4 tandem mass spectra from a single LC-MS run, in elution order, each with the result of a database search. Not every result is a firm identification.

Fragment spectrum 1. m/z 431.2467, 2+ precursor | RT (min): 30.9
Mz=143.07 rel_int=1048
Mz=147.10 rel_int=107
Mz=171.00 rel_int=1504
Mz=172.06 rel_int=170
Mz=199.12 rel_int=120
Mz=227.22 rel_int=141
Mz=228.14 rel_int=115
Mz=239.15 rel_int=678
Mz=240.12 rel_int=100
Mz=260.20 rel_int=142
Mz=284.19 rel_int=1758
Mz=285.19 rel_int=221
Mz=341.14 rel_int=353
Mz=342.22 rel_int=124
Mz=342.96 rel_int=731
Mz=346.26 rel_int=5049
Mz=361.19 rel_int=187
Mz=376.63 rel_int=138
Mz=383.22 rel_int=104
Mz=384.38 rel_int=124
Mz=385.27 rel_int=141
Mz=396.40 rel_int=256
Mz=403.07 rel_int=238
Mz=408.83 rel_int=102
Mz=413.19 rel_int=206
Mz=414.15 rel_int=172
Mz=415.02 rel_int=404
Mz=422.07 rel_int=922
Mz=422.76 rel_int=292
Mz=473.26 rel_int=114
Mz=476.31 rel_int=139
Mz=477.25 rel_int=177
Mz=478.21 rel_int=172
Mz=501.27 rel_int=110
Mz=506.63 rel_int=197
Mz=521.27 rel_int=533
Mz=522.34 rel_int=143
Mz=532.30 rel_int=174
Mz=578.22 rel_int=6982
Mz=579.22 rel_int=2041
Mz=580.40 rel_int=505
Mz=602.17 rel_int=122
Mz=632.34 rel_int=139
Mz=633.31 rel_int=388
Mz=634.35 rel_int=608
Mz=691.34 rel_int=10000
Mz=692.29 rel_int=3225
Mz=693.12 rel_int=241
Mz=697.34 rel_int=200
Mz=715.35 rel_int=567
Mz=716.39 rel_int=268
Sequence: GLLGC[Carbamidomethyl]TIK
Conf.: 0.99
Peak identities:
Mz=143.07 rel_int=1048 label=a2
Mz=147.10 rel_int=107 label=unknown
Mz=171.00 rel_int=1504 label=b2
Mz=172.06 rel_int=170 label=unknown
Mz=199.12 rel_int=120 label=unknown
Mz=227.22 rel_int=141 label=unknown
Mz=228.14 rel_int=115 label=unknown
Mz=239.15 rel_int=678 label=unknown
Mz=240.12 rel_int=100 label=unknown
Mz=260.20 rel_int=142 label=unknown
Mz=284.19 rel_int=1758 label=b3
Mz=285.19 rel_int=221 label=unknown
Mz=341.14 rel_int=353 label=b4
Mz=342.22 rel_int=124 label=unknown
Mz=342.96 rel_int=731 label=unknown
Mz=346.26 rel_int=5049 label=y6++
Mz=361.19 rel_int=187 label=unknown
Mz=376.63 rel_int=138 label=unknown
Mz=383.22 rel_int=104 label=unknown
Mz=384.38 rel_int=124 label=unknown
Mz=385.27 rel_int=141 label=unknown
Mz=396.40 rel_int=256 label=unknown
Mz=403.07 rel_int=238 label=unknown
Mz=408.83 rel_int=102 label=unknown
Mz=413.19 rel_int=206 label=unknown
Mz=414.15 rel_int=172 label=unknown
Mz=415.02 rel_int=404 label=unknown
Mz=422.07 rel_int=922 label=precursor-H2O++
Mz=422.76 rel_int=292 label=unknown
Mz=473.26 rel_int=114 label=unknown
Mz=476.31 rel_int=139 label=unknown
Mz=477.25 rel_int=177 label=unknown
Mz=478.21 rel_int=172 label=unknown
Mz=501.27 rel_int=110 label=unknown
Mz=506.63 rel_int=197 label=unknown
Mz=521.27 rel_int=533 label=y4
Mz=522.34 rel_int=143 label=y4 isotope
Mz=532.30 rel_int=174 label=unknown
Mz=578.22 rel_int=6982 label=y5
Mz=579.22 rel_int=2041 label=y5 isotope
Mz=580.40 rel_int=505 label=unknown
Mz=602.17 rel_int=122 label=unknown
Mz=632.34 rel_int=139 label=unknown
Mz=633.31 rel_int=388 label=unknown
Mz=634.35 rel_int=608 label=unknown
Mz=691.34 rel_int=10000 label=y6
Mz=692.29 rel_int=3225 label=y6 isotope
Mz=693.12 rel_int=241 label=unknown
Mz=697.34 rel_int=200 label=unknown
Mz=715.35 rel_int=567 label=b7
Mz=716.39 rel_int=268 label=b7 isotope

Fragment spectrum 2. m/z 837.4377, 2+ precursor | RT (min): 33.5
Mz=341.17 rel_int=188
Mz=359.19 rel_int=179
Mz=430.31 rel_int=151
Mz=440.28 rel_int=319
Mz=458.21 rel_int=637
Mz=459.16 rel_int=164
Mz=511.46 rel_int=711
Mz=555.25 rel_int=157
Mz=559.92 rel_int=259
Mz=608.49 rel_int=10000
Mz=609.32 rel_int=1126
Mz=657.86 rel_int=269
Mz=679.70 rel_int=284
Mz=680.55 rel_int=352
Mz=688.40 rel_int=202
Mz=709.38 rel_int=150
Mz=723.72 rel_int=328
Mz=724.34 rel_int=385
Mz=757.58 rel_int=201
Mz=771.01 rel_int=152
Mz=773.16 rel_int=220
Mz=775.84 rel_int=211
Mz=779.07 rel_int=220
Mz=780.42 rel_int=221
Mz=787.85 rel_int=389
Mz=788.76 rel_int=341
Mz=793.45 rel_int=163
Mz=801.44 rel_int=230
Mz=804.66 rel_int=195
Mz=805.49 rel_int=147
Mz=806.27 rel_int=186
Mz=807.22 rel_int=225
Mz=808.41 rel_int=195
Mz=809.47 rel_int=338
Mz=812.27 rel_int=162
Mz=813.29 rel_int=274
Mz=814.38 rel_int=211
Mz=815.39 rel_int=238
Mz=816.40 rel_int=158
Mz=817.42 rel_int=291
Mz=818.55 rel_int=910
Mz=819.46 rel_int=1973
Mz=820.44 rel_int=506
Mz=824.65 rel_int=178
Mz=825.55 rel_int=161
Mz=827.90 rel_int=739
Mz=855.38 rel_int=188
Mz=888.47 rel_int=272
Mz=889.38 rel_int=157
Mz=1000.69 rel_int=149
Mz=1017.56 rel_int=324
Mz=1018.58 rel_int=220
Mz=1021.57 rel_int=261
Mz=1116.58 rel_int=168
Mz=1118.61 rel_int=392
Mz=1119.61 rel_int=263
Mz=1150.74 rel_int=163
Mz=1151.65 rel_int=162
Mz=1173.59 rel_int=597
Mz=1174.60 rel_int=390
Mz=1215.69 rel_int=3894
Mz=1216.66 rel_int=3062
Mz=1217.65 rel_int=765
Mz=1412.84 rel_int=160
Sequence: SAAEVPPPPGQLEQPR isolated at M+1
Conf.: 0.90
Peak identities:
Mz=341.17 rel_int=188 label=unknown
Mz=359.19 rel_int=179 label=unknown
Mz=430.31 rel_int=151 label=unknown
Mz=440.28 rel_int=319 label=b5-H2O
Mz=458.21 rel_int=637 label=b5
Mz=459.16 rel_int=164 label=b5 isotope
Mz=511.46 rel_int=711 label=unknown
Mz=555.25 rel_int=157 label=unknown
Mz=559.92 rel_int=259 label=y10++
Mz=608.49 rel_int=10000 label=y11++
Mz=609.32 rel_int=1126 label=unknown
Mz=657.86 rel_int=269 label=y12++
Mz=679.70 rel_int=284 label=unknown
Mz=680.55 rel_int=352 label=unknown
Mz=688.40 rel_int=202 label=unknown
Mz=709.38 rel_int=150 label=unknown
Mz=723.72 rel_int=328 label=unknown
Mz=724.34 rel_int=385 label=unknown
Mz=757.58 rel_int=201 label=unknown
Mz=771.01 rel_int=152 label=unknown
Mz=773.16 rel_int=220 label=unknown
Mz=775.84 rel_int=211 label=unknown
Mz=779.07 rel_int=220 label=unknown
Mz=780.42 rel_int=221 label=unknown
Mz=787.85 rel_int=389 label=unknown
Mz=788.76 rel_int=341 label=unknown
Mz=793.45 rel_int=163 label=unknown
Mz=801.44 rel_int=230 label=unknown
Mz=804.66 rel_int=195 label=unknown
Mz=805.49 rel_int=147 label=unknown
Mz=806.27 rel_int=186 label=unknown
Mz=807.22 rel_int=225 label=unknown
Mz=808.41 rel_int=195 label=unknown
Mz=809.47 rel_int=338 label=y7-H2O
Mz=812.27 rel_int=162 label=unknown
Mz=813.29 rel_int=274 label=unknown
Mz=814.38 rel_int=211 label=unknown
Mz=815.39 rel_int=238 label=unknown
Mz=816.40 rel_int=158 label=unknown
Mz=817.42 rel_int=291 label=unknown
Mz=818.55 rel_int=910 label=a9
Mz=819.46 rel_int=1973 label=unknown
Mz=820.44 rel_int=506 label=unknown
Mz=824.65 rel_int=178 label=unknown
Mz=825.55 rel_int=161 label=unknown
Mz=827.90 rel_int=739 label=unknown
Mz=855.38 rel_int=188 label=unknown
Mz=888.47 rel_int=272 label=unknown
Mz=889.38 rel_int=157 label=unknown
Mz=1000.69 rel_int=149 label=unknown
Mz=1017.56 rel_int=324 label=unknown
Mz=1018.58 rel_int=220 label=unknown
Mz=1021.57 rel_int=261 label=y9
Mz=1116.58 rel_int=168 label=unknown
Mz=1118.61 rel_int=392 label=y10
Mz=1119.61 rel_int=263 label=y10 isotope
Mz=1150.74 rel_int=163 label=unknown
Mz=1151.65 rel_int=162 label=unknown
Mz=1173.59 rel_int=597 label=unknown
Mz=1174.60 rel_int=390 label=unknown
Mz=1215.69 rel_int=3894 label=y11
Mz=1216.66 rel_int=3062 label=y11 isotope
Mz=1217.65 rel_int=765 label=unknown
Mz=1412.84 rel_int=160 label=unknown

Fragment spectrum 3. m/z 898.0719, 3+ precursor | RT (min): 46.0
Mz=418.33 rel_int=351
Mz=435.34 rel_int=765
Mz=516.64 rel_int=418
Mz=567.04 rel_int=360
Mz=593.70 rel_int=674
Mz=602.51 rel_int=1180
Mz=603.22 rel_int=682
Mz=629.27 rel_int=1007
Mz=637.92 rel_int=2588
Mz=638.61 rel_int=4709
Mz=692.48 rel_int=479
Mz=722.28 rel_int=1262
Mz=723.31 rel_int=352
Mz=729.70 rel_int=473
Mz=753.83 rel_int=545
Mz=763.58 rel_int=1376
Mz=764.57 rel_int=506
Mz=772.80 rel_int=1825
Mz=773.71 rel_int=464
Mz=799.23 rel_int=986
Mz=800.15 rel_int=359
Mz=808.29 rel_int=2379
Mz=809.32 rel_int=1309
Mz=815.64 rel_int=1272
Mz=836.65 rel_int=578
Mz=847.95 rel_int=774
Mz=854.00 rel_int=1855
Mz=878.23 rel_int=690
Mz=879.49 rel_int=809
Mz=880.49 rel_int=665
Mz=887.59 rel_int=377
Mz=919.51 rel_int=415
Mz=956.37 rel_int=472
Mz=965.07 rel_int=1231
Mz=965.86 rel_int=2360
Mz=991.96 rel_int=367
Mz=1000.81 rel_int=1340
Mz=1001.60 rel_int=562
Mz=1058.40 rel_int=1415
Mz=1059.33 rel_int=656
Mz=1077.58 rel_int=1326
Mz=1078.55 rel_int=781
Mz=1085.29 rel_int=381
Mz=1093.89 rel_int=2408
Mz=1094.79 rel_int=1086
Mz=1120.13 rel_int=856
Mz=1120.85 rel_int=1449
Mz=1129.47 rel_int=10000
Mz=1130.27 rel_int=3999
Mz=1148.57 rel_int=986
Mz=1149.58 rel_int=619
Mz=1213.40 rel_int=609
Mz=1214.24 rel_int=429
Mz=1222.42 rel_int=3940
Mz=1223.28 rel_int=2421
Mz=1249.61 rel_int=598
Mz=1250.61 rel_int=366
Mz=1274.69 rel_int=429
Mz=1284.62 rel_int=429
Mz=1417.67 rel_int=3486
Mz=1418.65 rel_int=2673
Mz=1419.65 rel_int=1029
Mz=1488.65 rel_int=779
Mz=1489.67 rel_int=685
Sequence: VDDKYAHMATAAPATAGTGVADAAWDD isolated at M+1
Conf.: 0.99
Peak identities:
Mz=418.33 rel_int=351 label=unknown
Mz=435.34 rel_int=765 label=y3
Mz=516.64 rel_int=418 label=unknown
Mz=567.04 rel_int=360 label=b10++
Mz=593.70 rel_int=674 label=unknown
Mz=602.51 rel_int=1180 label=b11++
Mz=603.22 rel_int=682 label=unknown
Mz=629.27 rel_int=1007 label=unknown
Mz=637.92 rel_int=2588 label=b12++ or b20-H2O+++
Mz=638.61 rel_int=4709 label=unknown
Mz=692.48 rel_int=479 label=unknown
Mz=722.28 rel_int=1262 label=b14++
Mz=723.31 rel_int=352 label=unknown
Mz=729.70 rel_int=473 label=unknown
Mz=753.83 rel_int=545 label=unknown
Mz=763.58 rel_int=1376 label=y7 or b15-H2O++
Mz=764.57 rel_int=506 label=unknown
Mz=772.80 rel_int=1825 label=b15++
Mz=773.71 rel_int=464 label=unknown
Mz=799.23 rel_int=986 label=b16-H2O++
Mz=800.15 rel_int=359 label=unknown
Mz=808.29 rel_int=2379 label=b16++
Mz=809.32 rel_int=1309 label=unknown
Mz=815.64 rel_int=1272 label=unknown
Mz=836.65 rel_int=578 label=b17++
Mz=847.95 rel_int=774 label=unknown
Mz=854.00 rel_int=1855 label=unknown
Mz=878.23 rel_int=690 label=unknown
Mz=879.49 rel_int=809 label=unknown
Mz=880.49 rel_int=665 label=unknown
Mz=887.59 rel_int=377 label=unknown
Mz=919.51 rel_int=415 label=y9
Mz=956.37 rel_int=472 label=unknown
Mz=965.07 rel_int=1231 label=b20++
Mz=965.86 rel_int=2360 label=unknown
Mz=991.96 rel_int=367 label=unknown
Mz=1000.81 rel_int=1340 label=b21++ or y21++
Mz=1001.60 rel_int=562 label=unknown
Mz=1058.40 rel_int=1415 label=b22++
Mz=1059.33 rel_int=656 label=unknown
Mz=1077.58 rel_int=1326 label=y11
Mz=1078.55 rel_int=781 label=y11 isotope
Mz=1085.29 rel_int=381 label=unknown
Mz=1093.89 rel_int=2408 label=b23++
Mz=1094.79 rel_int=1086 label=unknown
Mz=1120.13 rel_int=856 label=b24-H2O++
Mz=1120.85 rel_int=1449 label=unknown
Mz=1129.47 rel_int=10000 label=b24++
Mz=1130.27 rel_int=3999 label=unknown
Mz=1148.57 rel_int=986 label=y12
Mz=1149.58 rel_int=619 label=y12 isotope
Mz=1213.40 rel_int=609 label=unknown
Mz=1214.24 rel_int=429 label=unknown
Mz=1222.42 rel_int=3940 label=b25++
Mz=1223.28 rel_int=2421 label=unknown
Mz=1249.61 rel_int=598 label=y13
Mz=1250.61 rel_int=366 label=y13 isotope
Mz=1274.69 rel_int=429 label=b12
Mz=1284.62 rel_int=429 label=unknown
Mz=1417.67 rel_int=3486 label=y15
Mz=1418.65 rel_int=2673 label=y15 isotope
Mz=1419.65 rel_int=1029 label=unknown
Mz=1488.65 rel_int=779 label=y16
Mz=1489.67 rel_int=685 label=y16 isotope

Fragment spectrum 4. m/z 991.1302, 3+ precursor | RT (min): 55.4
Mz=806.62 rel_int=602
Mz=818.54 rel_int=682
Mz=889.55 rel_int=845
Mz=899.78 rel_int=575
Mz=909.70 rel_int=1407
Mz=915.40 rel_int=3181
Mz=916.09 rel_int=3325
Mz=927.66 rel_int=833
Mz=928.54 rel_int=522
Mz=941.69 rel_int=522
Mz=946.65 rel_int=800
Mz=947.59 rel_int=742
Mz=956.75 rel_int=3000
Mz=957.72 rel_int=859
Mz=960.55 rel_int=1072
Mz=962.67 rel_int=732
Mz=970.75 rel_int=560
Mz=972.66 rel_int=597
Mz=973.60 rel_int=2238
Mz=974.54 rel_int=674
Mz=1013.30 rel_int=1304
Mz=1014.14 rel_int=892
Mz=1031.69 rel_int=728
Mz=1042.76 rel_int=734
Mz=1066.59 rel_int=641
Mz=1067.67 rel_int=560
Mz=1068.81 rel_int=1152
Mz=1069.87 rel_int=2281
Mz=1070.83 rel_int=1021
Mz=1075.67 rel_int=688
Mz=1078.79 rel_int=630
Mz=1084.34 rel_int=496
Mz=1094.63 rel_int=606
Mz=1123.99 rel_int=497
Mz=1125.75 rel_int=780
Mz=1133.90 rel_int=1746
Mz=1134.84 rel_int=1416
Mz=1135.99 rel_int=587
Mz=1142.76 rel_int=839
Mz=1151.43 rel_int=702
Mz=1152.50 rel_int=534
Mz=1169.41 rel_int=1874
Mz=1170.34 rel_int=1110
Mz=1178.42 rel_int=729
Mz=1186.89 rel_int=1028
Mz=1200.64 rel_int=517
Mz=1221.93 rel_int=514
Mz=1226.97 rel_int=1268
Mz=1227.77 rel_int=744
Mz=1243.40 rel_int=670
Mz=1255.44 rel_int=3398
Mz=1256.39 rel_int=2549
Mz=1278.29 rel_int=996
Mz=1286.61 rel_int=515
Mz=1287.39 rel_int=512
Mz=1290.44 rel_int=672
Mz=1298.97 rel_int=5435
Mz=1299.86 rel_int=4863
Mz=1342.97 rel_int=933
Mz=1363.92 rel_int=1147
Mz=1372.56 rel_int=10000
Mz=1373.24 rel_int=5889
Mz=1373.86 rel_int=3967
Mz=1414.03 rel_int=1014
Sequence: NIFSGDAQLINSVYMDNSN[Deamidated]LELYHGR
Conf.: 0.35
Runners-up: NIFSGDAQLINSVYMDN[Deamidated]SNLELYHGR (0.30); NIFSGDAQLIN[Deamidated]SVYMDNSNLELYHGR (0.15); anything else (0.20)
Localization is not certain.
Peak identities, taking the likeliest candidate:
Mz=806.62 rel_int=602 label=unknown
Mz=818.54 rel_int=682 label=unknown
Mz=889.55 rel_int=845 label=unknown
Mz=899.78 rel_int=575 label=unknown
Mz=909.70 rel_int=1407 label=unknown
Mz=915.40 rel_int=3181 label=y24+++
Mz=916.09 rel_int=3325 label=unknown
Mz=927.66 rel_int=833 label=unknown
Mz=928.54 rel_int=522 label=unknown
Mz=941.69 rel_int=522 label=unknown
Mz=946.65 rel_int=800 label=b9
Mz=947.59 rel_int=742 label=unknown
Mz=956.75 rel_int=3000 label=y16++
Mz=957.72 rel_int=859 label=unknown
Mz=960.55 rel_int=1072 label=unknown
Mz=962.67 rel_int=732 label=unknown
Mz=970.75 rel_int=560 label=unknown
Mz=972.66 rel_int=597 label=unknown
Mz=973.60 rel_int=2238 label=unknown
Mz=974.54 rel_int=674 label=unknown
Mz=1013.30 rel_int=1304 label=y17++
Mz=1014.14 rel_int=892 label=unknown
Mz=1031.69 rel_int=728 label=unknown
Mz=1042.76 rel_int=734 label=unknown
Mz=1066.59 rel_int=641 label=unknown
Mz=1067.67 rel_int=560 label=unknown
Mz=1068.81 rel_int=1152 label=unknown
Mz=1069.87 rel_int=2281 label=y18++
Mz=1070.83 rel_int=1021 label=unknown
Mz=1075.67 rel_int=688 label=unknown
Mz=1078.79 rel_int=630 label=unknown
Mz=1084.34 rel_int=496 label=unknown
Mz=1094.63 rel_int=606 label=unknown
Mz=1123.99 rel_int=497 label=unknown
Mz=1125.75 rel_int=780 label=unknown
Mz=1133.90 rel_int=1746 label=y19++
Mz=1134.84 rel_int=1416 label=unknown
Mz=1135.99 rel_int=587 label=unknown
Mz=1142.76 rel_int=839 label=unknown
Mz=1151.43 rel_int=702 label=unknown
Mz=1152.50 rel_int=534 label=unknown
Mz=1169.41 rel_int=1874 label=y20++
Mz=1170.34 rel_int=1110 label=unknown
Mz=1178.42 rel_int=729 label=unknown
Mz=1186.89 rel_int=1028 label=unknown
Mz=1200.64 rel_int=517 label=unknown
Mz=1221.93 rel_int=514 label=unknown
Mz=1226.97 rel_int=1268 label=y21++
Mz=1227.77 rel_int=744 label=unknown
Mz=1243.40 rel_int=670 label=unknown
Mz=1255.44 rel_int=3398 label=y22++
Mz=1256.39 rel_int=2549 label=unknown
Mz=1278.29 rel_int=996 label=unknown
Mz=1286.61 rel_int=515 label=unknown
Mz=1287.39 rel_int=512 label=unknown
Mz=1290.44 rel_int=672 label=unknown
Mz=1298.97 rel_int=5435 label=y23++
Mz=1299.86 rel_int=4863 label=unknown
Mz=1342.97 rel_int=933 label=unknown
Mz=1363.92 rel_int=1147 label=unknown
Mz=1372.56 rel_int=10000 label=y24++
Mz=1373.24 rel_int=5889 label=unknown
Mz=1373.86 rel_int=3967 label=unknown
Mz=1414.03 rel_int=1014 label=unknown

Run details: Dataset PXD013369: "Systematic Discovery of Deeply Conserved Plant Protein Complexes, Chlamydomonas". Species sampled: Chlamydomonas reinhardtii. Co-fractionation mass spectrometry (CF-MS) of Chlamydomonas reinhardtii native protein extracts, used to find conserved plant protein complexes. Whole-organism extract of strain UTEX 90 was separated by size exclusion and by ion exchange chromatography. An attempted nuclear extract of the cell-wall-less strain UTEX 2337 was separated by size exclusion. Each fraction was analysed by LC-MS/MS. Native lysis (liquid N2 grinding, freeze-thaw, NP40 buffer, sonication) or CelLytic PN nuclear extraction; SEC (BioSep-SEC-s4000) or mixed-bed ion exchange (PolyWAX-PolyWAX-PolyCAT); trypsin digestion (SP3 or in solution); C18 desalting; 75 min topspeed CID LC-MS/MS on Orbitrap Fusion or Fusion Lumos. Sample conditions: run type: fraction series; material: whole cells; fraction: 50. Digestion: trypsin. Which fragmentation method? CID. Fragment masses are of low resolution, good to about 0.5 m/z.